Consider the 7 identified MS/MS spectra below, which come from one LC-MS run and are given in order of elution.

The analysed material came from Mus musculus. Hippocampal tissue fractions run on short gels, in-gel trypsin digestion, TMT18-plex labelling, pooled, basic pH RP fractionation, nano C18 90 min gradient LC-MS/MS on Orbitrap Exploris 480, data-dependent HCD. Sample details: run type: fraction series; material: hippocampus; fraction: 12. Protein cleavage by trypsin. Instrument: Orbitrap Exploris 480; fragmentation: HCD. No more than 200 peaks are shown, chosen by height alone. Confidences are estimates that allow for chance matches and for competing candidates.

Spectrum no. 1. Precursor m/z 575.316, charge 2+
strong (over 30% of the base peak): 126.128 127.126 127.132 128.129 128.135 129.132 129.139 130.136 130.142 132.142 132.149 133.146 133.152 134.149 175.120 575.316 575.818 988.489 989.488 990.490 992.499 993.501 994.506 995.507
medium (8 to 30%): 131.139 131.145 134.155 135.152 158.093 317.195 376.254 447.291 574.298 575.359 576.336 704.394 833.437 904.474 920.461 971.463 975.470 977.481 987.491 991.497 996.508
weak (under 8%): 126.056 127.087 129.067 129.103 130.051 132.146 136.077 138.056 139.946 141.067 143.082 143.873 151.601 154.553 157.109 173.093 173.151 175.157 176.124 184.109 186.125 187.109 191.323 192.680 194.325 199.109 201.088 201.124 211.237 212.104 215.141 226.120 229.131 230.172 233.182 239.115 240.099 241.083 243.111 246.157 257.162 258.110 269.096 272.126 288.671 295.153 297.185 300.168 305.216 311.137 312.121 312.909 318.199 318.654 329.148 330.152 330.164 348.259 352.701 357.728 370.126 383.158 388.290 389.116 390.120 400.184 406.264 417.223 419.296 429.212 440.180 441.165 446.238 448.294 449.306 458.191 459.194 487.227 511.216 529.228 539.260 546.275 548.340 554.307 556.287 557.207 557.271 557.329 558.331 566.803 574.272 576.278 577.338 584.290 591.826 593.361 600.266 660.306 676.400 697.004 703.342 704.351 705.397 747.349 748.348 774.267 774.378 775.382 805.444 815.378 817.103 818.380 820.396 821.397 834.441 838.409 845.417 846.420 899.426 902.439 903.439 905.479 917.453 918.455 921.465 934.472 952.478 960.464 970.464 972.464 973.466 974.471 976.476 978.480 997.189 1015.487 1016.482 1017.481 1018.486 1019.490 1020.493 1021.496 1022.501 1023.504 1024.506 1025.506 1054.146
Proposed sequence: [TMTpro]-AAEQEAAR
Confidence: 99%
Modified residues: a TMTpro tag on the N-terminus; Calculated monoisotopic mass: 1148.6110 Da; Bonds covered: 6 of 7; From protein: N-acetylaspartate synthetase (Nat8l, Q3UGX3); Protein positions: 82-89
Marked peaks:
reporter: 126.128
reporter: 127.126
reporter: 127.132
reporter: 128.129
reporter: 128.135
reporter: 129.132
reporter: 129.139
reporter: 130.136
reporter: 130.142
reporter: 131.139
reporter: 131.145
reporter: 132.142
reporter: 132.146
reporter: 132.149
reporter: 133.146
reporter: 133.152
reporter: 134.149
reporter: 134.155
reporter: 135.152
y1-H2O+: 157.109
y1-NH3+: 158.093
y1+: 175.120
y1+ isotope: 176.124
y2-NH3+: 229.131
y2+: 246.157
internal-EAA: 272.126
y3-NH3+: 300.168
intact tag: 305.216
internal-AEQ-H2O: 311.137
y3+: 317.195
y3+ isotope: 318.199
internal-AEQ: 329.148
internal-AEQ isotope: 330.152
a1+: 348.259
b1+: 376.254
internal-QEAA: 400.184
a2+: 419.296
y4-NH3+: 429.212
y4+: 446.238
b2+: 447.291
b2+ isotope: 448.294
internal-AEQE: 458.191
internal-AEQE isotope: 459.194
a3+: 548.340
y5-H2O+: 556.287
y5-NH3+: 557.271
parent-NH3++: 566.803
parent++: 575.316
parent++ isotope: 575.818
a4+: 676.400
y6+: 703.342
y6+ isotope: 704.351
b4+: 704.394
b4+ isotope: 705.397
y7+: 774.378
y7+ isotope: 775.382
a5+: 805.444
b5+: 833.437
b5+ isotope: 834.441
b6+: 904.474
b6+ isotope: 905.479

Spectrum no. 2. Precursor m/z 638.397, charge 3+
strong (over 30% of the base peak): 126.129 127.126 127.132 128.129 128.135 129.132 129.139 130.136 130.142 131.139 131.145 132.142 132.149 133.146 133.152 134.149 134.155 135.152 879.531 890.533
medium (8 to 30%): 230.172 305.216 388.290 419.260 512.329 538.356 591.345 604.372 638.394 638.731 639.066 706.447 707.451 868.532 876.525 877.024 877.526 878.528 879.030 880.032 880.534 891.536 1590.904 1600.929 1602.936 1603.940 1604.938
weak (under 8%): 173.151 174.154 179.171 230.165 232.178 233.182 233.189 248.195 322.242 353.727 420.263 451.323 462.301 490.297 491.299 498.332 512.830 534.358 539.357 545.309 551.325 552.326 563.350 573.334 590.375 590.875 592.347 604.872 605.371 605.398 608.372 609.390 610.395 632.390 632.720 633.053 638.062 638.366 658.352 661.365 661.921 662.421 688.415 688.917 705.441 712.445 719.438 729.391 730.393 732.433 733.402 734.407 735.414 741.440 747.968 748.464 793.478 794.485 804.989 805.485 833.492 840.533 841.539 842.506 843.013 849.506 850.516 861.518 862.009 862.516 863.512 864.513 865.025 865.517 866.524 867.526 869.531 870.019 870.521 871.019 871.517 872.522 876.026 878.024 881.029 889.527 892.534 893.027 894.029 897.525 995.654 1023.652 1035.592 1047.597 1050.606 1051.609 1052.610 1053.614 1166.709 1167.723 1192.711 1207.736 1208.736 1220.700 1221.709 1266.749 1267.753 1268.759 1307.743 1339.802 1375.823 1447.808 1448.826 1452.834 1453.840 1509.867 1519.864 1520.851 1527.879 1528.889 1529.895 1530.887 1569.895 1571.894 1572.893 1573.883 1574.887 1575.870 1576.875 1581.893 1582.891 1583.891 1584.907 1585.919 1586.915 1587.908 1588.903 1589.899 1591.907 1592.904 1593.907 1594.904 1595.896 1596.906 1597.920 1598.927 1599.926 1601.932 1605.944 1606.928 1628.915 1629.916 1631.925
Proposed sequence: [TMTpro]-NATK[TMTpro]PSPASK[TMTpro]
Confidence: 99%
Modified residues: a TMTpro tag on the N-terminus, a TMTpro tag on K4 and a TMTpro tag on K10; Calculated monoisotopic mass: 1912.1563 Da; Bonds covered: 9 of 9; From protein: Sideroflexin-5 (Sfxn5, Q925N0); Protein positions: 155-164
Marked peaks:
reporter: 126.129
reporter: 127.126
reporter: 127.132
reporter: 128.129
reporter: 128.135
reporter: 129.132
reporter: 129.139
reporter: 130.136
reporter: 130.142
reporter: 131.139
reporter: 131.145
reporter: 132.142
reporter: 132.149
reporter: 133.146
reporter: 133.152
reporter: 134.149
reporter: 134.155
reporter: 135.152
intact tag: 305.216
y4++: 353.727
b1+: 419.260
b1+ isotope: 420.263
y1+: 451.323
a2+: 462.301
b2+: 490.297
b2+ isotope: 491.299
b4++: 512.329
b4++ isotope: 512.830
y2+: 538.356
y2+ isotope: 539.357
a3+: 563.350
b3-H2O+: 573.334
b3+: 591.345
b3+ isotope: 592.347
b6++: 604.372
b6++ isotope: 604.872
b6++ 2nd isotope: 605.371
internal-ATK[TMTpro]: 605.398
y3+: 609.390
y3+ isotope: 610.395
parent-H2O+++: 632.390
parent-H2O+++ isotope: 632.720
parent-H2O+++ 2nd isotope: 633.053
parent+++: 638.394
parent+++ isotope: 638.731
parent+++ 2nd isotope: 639.066
y7++: 661.921
y7++ isotope: 662.421
b8++: 688.415
b8++ isotope: 688.917
y4+: 706.447
y4+ isotope: 707.451
y8++: 712.445
y9++: 747.968
y9++ isotope: 748.464
y5+: 793.478
y5+ isotope: 794.485
y6+: 890.533
y6+ isotope: 891.536
y6+ 2nd isotope: 892.534
a4+: 995.654
b4+: 1023.652
b6+: 1207.736
b6+ isotope: 1208.736
b8+: 1375.823

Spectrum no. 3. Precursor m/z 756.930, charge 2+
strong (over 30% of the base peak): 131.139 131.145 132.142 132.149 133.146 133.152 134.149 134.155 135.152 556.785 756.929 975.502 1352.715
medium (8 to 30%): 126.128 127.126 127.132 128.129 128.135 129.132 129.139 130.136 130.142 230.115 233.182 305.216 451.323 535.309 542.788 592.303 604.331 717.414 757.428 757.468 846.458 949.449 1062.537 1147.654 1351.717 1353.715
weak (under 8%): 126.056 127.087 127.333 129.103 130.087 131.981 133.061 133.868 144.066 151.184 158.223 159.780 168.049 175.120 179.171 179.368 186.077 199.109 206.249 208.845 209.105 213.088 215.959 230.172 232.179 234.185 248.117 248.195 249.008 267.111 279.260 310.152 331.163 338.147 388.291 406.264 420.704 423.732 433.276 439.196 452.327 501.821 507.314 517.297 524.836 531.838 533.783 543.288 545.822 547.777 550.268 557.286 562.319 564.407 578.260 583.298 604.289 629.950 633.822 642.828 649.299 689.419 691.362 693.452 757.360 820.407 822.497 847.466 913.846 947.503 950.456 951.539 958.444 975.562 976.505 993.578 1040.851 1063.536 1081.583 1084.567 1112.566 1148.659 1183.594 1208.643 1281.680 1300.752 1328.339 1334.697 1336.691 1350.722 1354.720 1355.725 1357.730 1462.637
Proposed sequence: [TMTpro]-QEEEEIK[TMTpro]
Confidence: 98%
Modified residues: a TMTpro tag on the N-terminus and a TMTpro tag on K7; Calculated monoisotopic mass: 1511.8328 Da; Bonds covered: 6 of 6; From protein: IQ motif and SEC7 domain-containing protein 2 (Iqsec2, Q5DU25); Protein positions: 298-304
Marked peaks:
reporter: 126.128
reporter: 127.126
reporter: 127.132
reporter: 128.129
reporter: 128.135
reporter: 129.132
reporter: 129.139
reporter: 130.136
reporter: 130.142
reporter: 131.139
reporter: 131.145
reporter: 132.142
reporter: 132.149
reporter: 133.146
reporter: 133.152
reporter: 134.149
reporter: 134.155
reporter: 135.152
intact tag: 305.216
b1+: 433.276
y1+: 451.323
y1+ isotope: 452.327
b2+: 562.319
y2+: 564.407
b3+: 691.362
y3+: 693.452
parent++: 756.929
parent++ isotope: 757.428
b4+: 820.407
y4+: 822.497
b5+: 949.449
b5+ isotope: 950.456
y5+: 951.539
b6+: 1062.537
b6+ isotope: 1063.536

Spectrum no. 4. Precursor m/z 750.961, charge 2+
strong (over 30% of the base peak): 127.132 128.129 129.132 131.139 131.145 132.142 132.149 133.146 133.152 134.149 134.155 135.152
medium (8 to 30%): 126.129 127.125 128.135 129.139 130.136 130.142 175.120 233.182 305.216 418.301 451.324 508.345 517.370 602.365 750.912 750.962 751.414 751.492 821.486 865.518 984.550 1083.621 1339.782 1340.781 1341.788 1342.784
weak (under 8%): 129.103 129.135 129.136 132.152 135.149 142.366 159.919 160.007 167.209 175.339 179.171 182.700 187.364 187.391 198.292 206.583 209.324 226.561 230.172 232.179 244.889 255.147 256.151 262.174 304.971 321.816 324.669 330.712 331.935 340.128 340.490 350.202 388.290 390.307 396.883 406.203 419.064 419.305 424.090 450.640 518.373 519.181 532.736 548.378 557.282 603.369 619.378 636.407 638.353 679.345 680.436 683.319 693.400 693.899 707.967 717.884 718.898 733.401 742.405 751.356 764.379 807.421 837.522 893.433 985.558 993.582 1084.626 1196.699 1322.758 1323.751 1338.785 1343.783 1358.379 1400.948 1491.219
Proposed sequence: [TMTpro]-IVYGQQGK[TMTpro]
Confidence: 98%
Modified residues: a TMTpro tag on the N-terminus and a TMTpro tag on K8; Calculated monoisotopic mass: 1499.8957 Da; Bonds covered: 6 of 7; From protein: BRCA2-interacting transcriptional repressor EMSY (Emsy, Q8BMB0); Protein positions: 620-627
Marked peaks:
reporter: 126.129
reporter: 127.125
reporter: 127.132
reporter: 128.129
reporter: 128.135
reporter: 129.132
reporter: 129.135
reporter: 129.136
reporter: 129.139
reporter: 130.136
reporter: 130.142
reporter: 131.139
reporter: 131.145
reporter: 132.142
reporter: 132.149
reporter: 132.152
reporter: 133.146
reporter: 133.152
reporter: 134.149
reporter: 134.155
reporter: 135.149
reporter: 135.152
intact tag: 305.216
a1+: 390.307
b1+: 418.301
b1+ isotope: 419.305
y1+: 451.324
y2+: 508.345
b2+: 517.370
b2+ isotope: 518.373
y3-NH3+: 619.378
y3+: 636.407
b3+: 680.436
parent++: 750.962
y5+: 821.486
a5+: 837.522
b5+: 865.518
y6+: 984.550
y6+ isotope: 985.558
b6+: 993.582
y7+: 1083.621
y7+ isotope: 1084.626

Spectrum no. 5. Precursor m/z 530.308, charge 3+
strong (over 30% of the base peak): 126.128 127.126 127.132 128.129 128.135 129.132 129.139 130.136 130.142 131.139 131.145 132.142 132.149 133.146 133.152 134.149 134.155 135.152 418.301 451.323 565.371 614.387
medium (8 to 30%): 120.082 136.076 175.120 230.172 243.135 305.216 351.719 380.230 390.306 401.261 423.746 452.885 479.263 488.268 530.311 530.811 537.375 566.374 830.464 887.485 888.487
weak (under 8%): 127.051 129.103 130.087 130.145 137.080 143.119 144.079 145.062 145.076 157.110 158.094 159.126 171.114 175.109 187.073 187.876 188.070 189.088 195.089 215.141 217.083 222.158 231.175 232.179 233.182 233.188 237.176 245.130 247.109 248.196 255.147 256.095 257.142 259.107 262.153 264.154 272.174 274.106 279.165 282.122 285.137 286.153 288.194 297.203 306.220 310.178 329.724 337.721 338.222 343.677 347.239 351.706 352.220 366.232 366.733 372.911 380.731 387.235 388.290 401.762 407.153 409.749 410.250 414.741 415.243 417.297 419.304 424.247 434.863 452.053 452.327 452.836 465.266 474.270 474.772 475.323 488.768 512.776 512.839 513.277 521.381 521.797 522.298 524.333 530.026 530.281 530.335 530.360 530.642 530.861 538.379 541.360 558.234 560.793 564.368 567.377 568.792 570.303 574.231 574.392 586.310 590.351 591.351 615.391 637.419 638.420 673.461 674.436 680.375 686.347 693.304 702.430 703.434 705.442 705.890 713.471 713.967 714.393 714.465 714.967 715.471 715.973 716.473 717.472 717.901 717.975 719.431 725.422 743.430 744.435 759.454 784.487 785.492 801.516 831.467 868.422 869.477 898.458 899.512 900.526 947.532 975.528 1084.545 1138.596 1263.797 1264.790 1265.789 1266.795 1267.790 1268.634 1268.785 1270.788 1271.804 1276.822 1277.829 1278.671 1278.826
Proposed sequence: [TMTpro]-IFHGSEYK[TMTpro]
Confidence: 99%
Modified residues: a TMTpro tag on the N-terminus and a TMTpro tag on K8; Calculated monoisotopic mass: 1587.8906 Da; Bonds covered: 7 of 7; From protein: Zinc finger FYVE domain-containing protein (Zfyve9, A2A8R0); Protein positions: 1268-1275
Marked peaks:
immonium F: 120.082
reporter: 126.128
internal-GS-H2O: 127.051
reporter: 127.126
reporter: 127.132
reporter: 128.129
reporter: 128.135
reporter: 129.132
reporter: 129.139
reporter: 130.136
reporter: 130.142
reporter: 130.145
reporter: 131.139
reporter: 131.145
reporter: 132.142
reporter: 132.149
reporter: 133.146
reporter: 133.152
reporter: 134.149
reporter: 134.155
reporter: 135.152
immonium Y: 136.076
immonium Y isotope: 137.080
internal-GS: 145.062
internal-SE-CO: 189.088
internal-HG: 195.089
internal-SE: 217.083
internal-GSE-H2O: 256.095
internal-FH-CO: 257.142
internal-GSE: 274.106
internal-HGS: 282.122
internal-FH: 285.137
intact tag: 305.216
intact tag isotope: 306.220
b3++: 351.719
b3++ isotope: 352.220
b4++: 380.230
b4++ isotope: 380.731
a1+: 390.306
b5-H2O++: 414.741
b5-H2O++ isotope: 415.243
b1+: 418.301
b1+ isotope: 419.304
b5++: 423.746
b5++ isotope: 424.247
y1+: 451.323
y1+ isotope: 452.327
b6-H2O++: 479.263
b6++: 488.268
b6++ isotope: 488.768
y6++: 512.776
y6++ isotope: 513.277
parent+++: 530.311
parent+++ isotope: 530.642
a2+: 537.375
a2+ isotope: 538.379
b7-H2O++: 560.793
b2+: 565.371
b2+ isotope: 566.374
b2+ 2nd isotope: 567.377
y7++: 586.310
y2+: 614.387
y2+ isotope: 615.391
a3+: 674.436
b3+: 702.430
b3+ isotope: 703.434
y3-H2O+: 725.422
y3+: 743.430
y3+ isotope: 744.435
b4+: 759.454
y4+: 830.464
y4+ isotope: 831.467
y5-H2O+: 869.477
y5+: 887.485
y5+ isotope: 888.487
a6+: 947.532
b6+: 975.528
b7+: 1138.596

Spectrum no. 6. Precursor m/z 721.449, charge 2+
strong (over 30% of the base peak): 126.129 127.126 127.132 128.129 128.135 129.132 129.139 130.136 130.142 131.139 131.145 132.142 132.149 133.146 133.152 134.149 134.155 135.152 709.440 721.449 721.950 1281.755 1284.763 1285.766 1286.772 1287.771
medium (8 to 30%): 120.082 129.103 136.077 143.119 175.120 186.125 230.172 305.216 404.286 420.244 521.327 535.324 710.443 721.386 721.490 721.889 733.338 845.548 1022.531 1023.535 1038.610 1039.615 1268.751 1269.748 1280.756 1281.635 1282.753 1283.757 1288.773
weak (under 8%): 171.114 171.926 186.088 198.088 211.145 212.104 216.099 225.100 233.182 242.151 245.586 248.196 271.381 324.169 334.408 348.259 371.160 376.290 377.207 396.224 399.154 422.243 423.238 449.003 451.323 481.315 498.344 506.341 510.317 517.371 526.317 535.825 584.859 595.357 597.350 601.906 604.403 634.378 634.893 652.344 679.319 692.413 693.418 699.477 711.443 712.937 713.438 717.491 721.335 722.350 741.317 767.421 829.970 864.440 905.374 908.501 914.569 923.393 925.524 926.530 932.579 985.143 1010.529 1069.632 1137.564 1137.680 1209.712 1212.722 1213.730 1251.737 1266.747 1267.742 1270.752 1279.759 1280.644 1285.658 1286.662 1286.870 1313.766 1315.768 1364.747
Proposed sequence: [TMTpro]-VLSIQSHVVR
Confidence: 99%
Modified residues: a TMTpro tag on the N-terminus; Calculated monoisotopic mass: 1440.8737 Da; Bonds covered: 9 of 9; From protein: Pyridoxal kinase (Pdxk, Q8K183); Protein positions: 7-16
Marked peaks:
reporter: 126.129
reporter: 127.126
reporter: 127.132
reporter: 128.129
reporter: 128.135
reporter: 129.132
reporter: 129.139
reporter: 130.136
reporter: 130.142
reporter: 131.139
reporter: 131.145
reporter: 132.142
reporter: 132.149
reporter: 133.146
reporter: 133.152
reporter: 134.149
reporter: 134.155
reporter: 135.152
y1+: 175.120
intact tag: 305.216
a1+: 376.290
b1+: 404.286
y4+: 510.317
b2+: 517.371
b7-H2O++: 526.317
b7++: 535.324
b7++ isotope: 535.825
b8++: 584.859
y5+: 597.350
b3+: 604.403
b4-H2O+: 699.477
parent-NH3++: 712.937
parent-NH3++ isotope: 713.438
b4+: 717.491
parent++: 721.449
parent++ isotope: 721.950
b5+: 845.548
y8-NH3+: 908.501
b6-H2O+: 914.569
y8+: 925.524
b6+: 932.579
y9+: 1038.610
y9+ isotope: 1039.615
b7+: 1069.632

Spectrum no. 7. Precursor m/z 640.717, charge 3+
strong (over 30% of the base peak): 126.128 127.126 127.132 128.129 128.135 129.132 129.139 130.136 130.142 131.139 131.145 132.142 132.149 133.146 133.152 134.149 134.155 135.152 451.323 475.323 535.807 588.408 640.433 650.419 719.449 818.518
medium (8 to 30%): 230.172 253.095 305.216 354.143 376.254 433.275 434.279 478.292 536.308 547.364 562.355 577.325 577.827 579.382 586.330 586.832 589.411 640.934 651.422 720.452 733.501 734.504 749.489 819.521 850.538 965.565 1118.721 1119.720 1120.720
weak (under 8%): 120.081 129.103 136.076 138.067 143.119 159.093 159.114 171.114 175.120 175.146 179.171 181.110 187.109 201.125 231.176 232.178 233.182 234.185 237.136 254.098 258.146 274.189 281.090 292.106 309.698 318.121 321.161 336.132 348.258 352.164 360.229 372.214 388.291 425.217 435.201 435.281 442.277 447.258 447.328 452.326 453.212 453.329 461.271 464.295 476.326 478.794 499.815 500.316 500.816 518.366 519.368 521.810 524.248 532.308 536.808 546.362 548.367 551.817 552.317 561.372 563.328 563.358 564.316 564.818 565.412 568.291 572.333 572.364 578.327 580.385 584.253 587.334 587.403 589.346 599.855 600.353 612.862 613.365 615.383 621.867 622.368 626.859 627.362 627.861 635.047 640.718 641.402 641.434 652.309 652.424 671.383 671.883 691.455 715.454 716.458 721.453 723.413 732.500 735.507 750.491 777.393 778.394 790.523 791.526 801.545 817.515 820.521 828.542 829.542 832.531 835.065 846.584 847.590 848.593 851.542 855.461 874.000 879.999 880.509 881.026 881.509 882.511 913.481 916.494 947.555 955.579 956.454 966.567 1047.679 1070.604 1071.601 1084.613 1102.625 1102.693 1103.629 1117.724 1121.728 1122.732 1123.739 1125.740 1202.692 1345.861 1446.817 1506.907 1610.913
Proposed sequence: [TMTpro]-AVLMVHDTVAQK[TMTpro]
Confidence: 99%
Modified residues: a TMTpro tag on the N-terminus and a TMTpro tag on K12; Calculated monoisotopic mass: 1919.1159 Da; Bonds covered: 11 of 11; From protein: MAGUK p55 subfamily member 3 (Mpp3, O88910); Protein positions: 102-113
Marked peaks:
reporter: 126.128
reporter: 127.126
reporter: 127.132
reporter: 128.129
reporter: 128.135
reporter: 129.132
reporter: 129.139
reporter: 130.136
reporter: 130.142
reporter: 131.139
reporter: 131.145
reporter: 132.142
reporter: 132.149
reporter: 133.146
reporter: 133.152
reporter: 134.149
reporter: 134.155
reporter: 135.152
internal-VA-CO: 143.119
internal-VA: 171.114
internal-TV: 201.125
internal-VH: 237.136
internal-HD: 253.095
internal-HD isotope: 254.098
intact tag: 305.216
internal-HDT-H2O: 336.132
a1+: 348.258
internal-VHD: 352.164
internal-HDT: 354.143
b1+: 376.254
a2+: 447.328
y1+: 451.323
y1+ isotope: 452.326
internal-VHDT: 453.212
y1+ 2nd isotope: 453.329
b2+: 475.323
b2+ isotope: 476.326
b6++: 478.292
b6++ isotope: 478.794
b7++: 535.807
b7++ isotope: 536.308
b7++ 2nd isotope: 536.808
y7++: 551.817
y7++ isotope: 552.317
y2-H2O+: 561.372
y2-NH3+: 562.355
y2-NH3+ isotope: 563.358
b8-H2O++: 577.325
b8-H2O++ isotope: 577.827
b8-H2O++ 2nd isotope: 578.327
y2+: 579.382
y2+ isotope: 580.385
b8++: 586.330
b8++ isotope: 586.832
b8++ 2nd isotope: 587.334
b3+: 588.408
b3+ isotope: 589.411
b9-H2O++: 626.859
b9-H2O++ isotope: 627.362
b9-H2O++ 2nd isotope: 627.861
parent-NH3+++: 635.047
parent+++: 640.718
y3+: 650.419
y3+ isotope: 651.422
y3+ 2nd isotope: 652.424
b10++: 671.383
b10++ isotope: 671.883
a4+: 691.455
b4+: 719.449
b4+ isotope: 720.452
b4+ 2nd isotope: 721.453
y10++: 723.413
y4+: 749.489
y4+ isotope: 750.491
a5+: 790.523
a5+ isotope: 791.526
b5+: 818.518
b5+ isotope: 819.521
b5+ 2nd isotope: 820.521
y5-H2O+: 832.531
y5+: 850.538
y5+ isotope: 851.542
y6-H2O+: 947.555
b6+: 955.579
y6+: 965.565
y6+ isotope: 966.567
b7+: 1070.604
b7+ isotope: 1071.601
y7-H2O+: 1084.613
y7+: 1102.625
y7+ isotope: 1103.629